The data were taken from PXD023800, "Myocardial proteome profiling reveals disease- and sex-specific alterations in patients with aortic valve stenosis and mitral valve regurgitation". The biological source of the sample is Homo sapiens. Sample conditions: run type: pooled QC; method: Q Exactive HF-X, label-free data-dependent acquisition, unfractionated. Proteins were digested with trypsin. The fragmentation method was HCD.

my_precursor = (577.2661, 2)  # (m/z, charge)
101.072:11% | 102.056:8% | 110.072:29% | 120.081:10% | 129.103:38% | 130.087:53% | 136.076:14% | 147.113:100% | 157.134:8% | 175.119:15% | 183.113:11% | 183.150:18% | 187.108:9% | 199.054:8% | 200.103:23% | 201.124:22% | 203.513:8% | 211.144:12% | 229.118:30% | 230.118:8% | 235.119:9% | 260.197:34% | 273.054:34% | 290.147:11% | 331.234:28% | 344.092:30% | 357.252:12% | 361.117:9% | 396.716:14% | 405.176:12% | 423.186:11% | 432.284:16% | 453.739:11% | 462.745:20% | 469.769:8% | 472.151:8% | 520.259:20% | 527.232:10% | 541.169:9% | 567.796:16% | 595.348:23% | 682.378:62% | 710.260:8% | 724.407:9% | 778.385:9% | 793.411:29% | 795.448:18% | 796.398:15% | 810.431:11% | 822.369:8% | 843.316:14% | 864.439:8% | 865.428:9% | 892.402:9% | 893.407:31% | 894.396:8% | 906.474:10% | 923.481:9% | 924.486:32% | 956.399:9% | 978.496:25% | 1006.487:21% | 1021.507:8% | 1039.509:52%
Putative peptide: C[Pyro-carbamidomethyl]EAQSYTAIK, moderate, 75%; something else, very weak, 25%
Precursor neutral mass: 1152.518 Da
Peak annotations:
101.072:11% imm. Q | 102.056:8% imm. E | 110.072:29% ? | 120.081:10% ? | 129.103:38% y1-H2O | 130.087:53% y1-NH3 | 136.076:14% imm. Y | 147.113:100% y1 | 157.134:8% ? | 175.119:15% ? | 183.113:11% ? | 183.150:18% ? | 187.108:9% ? | 199.054:8% ? | 200.103:23% ? | 201.124:22% ? | 203.513:8% ? | 211.144:12% ? | 229.118:30% ? | 230.118:8% ? | 235.119:9% ? | 260.197:34% y2 | 273.054:34% b2 | 290.147:11% ? | 331.234:28% y3 | 344.092:30% b3 | 357.252:12% ? | 361.117:9% ? | 396.716:14% y7-H2O++ | 405.176:12% ? | 423.186:11% internal-SYTA | 432.284:16% y4 | 453.739:11% ? | 462.745:20% ? | 469.769:8% ? | 472.151:8% b4 | 520.259:20% ? | 527.232:10% ? | 541.169:9% b5-H2O | 567.796:16% ? | 595.348:23% y5 | 682.378:62% y6 | 710.260:8% ? | 724.407:9% ? | 778.385:9% ? | 793.411:29% y7-NH3 | 795.448:18% ? | 796.398:15% ? | 810.431:11% y7 | 822.369:8% ? | 843.316:14% ? | 864.439:8% y8-NH3 | 865.428:9% ? | 892.402:9% ? | 893.407:31% ? | 894.396:8% ? | 906.474:10% ? | 923.481:9% ? | 924.486:32% ? | 956.399:9% ? | 978.496:25% ? | 1006.487:21% ? | 1021.507:8% ? | 1039.509:52% ?